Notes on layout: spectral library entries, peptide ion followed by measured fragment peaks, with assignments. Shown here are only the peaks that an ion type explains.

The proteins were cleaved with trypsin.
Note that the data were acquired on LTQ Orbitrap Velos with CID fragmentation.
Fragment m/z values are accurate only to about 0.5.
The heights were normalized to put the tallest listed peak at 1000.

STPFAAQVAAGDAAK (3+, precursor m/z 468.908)
<pre>
	189.05/91 b2
	302.13/88 y7²⁺
	392.75/124 b8-H2O²⁺
	401.61/170 b8²⁺
	415.78/94 y9²⁺
	428.29/248 b9-H2O²⁺
	437.29/429 b9²⁺
	451.35/95 y10²⁺
	461.28/475 y5
	504.35/29 b5
	532.31/422 y6
	533.38/31 y6 iso1
	557.27/33 b6-H2O
	603.37/237 y7
	608.91/1000 y13²⁺
	685.38/113 b7-H2O or y8-NH3
	702.42/110 y8
	802.55/46 b8
	873.50/28 b9
</pre>
Probability: 0.99

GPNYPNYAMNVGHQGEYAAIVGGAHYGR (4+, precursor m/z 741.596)
<pre>
	432.25/29 b4
	660.40/26 y6
	717.42/86 y7
	718.41/25 y7 iso1
	816.45/40 y8
	845.12/1000 y24³⁺
	899.35/248 y25³⁺
	1018.23/53 b19²⁺
</pre>
Probability: 0.99